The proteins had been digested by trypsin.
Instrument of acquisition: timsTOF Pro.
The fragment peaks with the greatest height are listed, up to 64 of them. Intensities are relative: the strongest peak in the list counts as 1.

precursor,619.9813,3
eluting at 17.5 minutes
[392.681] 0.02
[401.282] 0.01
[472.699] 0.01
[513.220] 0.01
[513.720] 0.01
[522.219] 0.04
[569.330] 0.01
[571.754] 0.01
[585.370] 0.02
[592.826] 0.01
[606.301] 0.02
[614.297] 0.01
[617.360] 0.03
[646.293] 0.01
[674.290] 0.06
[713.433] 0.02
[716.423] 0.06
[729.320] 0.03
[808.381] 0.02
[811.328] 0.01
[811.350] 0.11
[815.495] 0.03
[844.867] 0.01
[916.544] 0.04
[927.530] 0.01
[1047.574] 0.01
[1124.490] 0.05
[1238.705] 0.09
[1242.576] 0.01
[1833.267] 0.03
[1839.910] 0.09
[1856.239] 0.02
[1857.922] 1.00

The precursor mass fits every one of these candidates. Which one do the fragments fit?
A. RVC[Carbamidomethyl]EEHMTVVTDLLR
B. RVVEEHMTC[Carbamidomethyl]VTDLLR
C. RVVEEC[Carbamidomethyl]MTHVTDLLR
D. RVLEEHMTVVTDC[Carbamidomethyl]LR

Answer: A (RVC[Carbamidomethyl]EEHMTVVTDLLR).

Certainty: 0.99
Peak assignments: 1857.922 = parent; 811.350 = b6; 674.290 = b5; 716.423 = y6; 1124.490 = b9-H2O; 916.544 = y8; 522.219 = b8++; 617.360 = y5; 815.495 = y7; 729.320 = b12++; 592.826 = y10++; 646.293 = a5; 571.754 = b9++; 614.297 = parent-NH3+++; 513.720 = b8-NH3++; 513.220 = b8-H2O++; 1047.574 = y9; 401.282 = y3